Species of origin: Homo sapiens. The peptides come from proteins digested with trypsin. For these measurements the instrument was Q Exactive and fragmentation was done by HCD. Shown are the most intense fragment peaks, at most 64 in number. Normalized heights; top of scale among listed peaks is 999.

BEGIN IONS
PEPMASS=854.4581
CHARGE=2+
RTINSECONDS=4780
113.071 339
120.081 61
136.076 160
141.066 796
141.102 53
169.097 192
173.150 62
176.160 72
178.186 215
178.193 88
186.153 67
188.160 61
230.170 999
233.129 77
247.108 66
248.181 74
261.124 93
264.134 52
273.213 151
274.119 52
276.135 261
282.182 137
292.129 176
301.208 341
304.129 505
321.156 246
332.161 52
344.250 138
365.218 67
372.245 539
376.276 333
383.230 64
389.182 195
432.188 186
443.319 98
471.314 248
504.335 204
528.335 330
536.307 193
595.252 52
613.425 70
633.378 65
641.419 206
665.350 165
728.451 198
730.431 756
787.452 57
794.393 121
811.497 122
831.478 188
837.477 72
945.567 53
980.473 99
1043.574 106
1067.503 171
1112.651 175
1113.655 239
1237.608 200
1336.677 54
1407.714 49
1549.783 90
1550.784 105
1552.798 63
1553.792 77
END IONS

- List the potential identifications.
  {"(+229.16)-AAVGLSWEEC(+57.02)K(+229.16)": 0.99}

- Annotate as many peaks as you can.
  intact tag 230.170
a1 273.213
b1 301.208
a2 344.250
b2 372.245
y1 376.276
a3 443.319
b3 471.314
b4 528.335
y2 536.307
a5 613.425
b5 641.419
y3 665.350
b6 728.451
y4 794.393
y5 980.473
b8 1043.574
y6 1067.503
y8 1237.608
y9 1336.677
y10 1407.714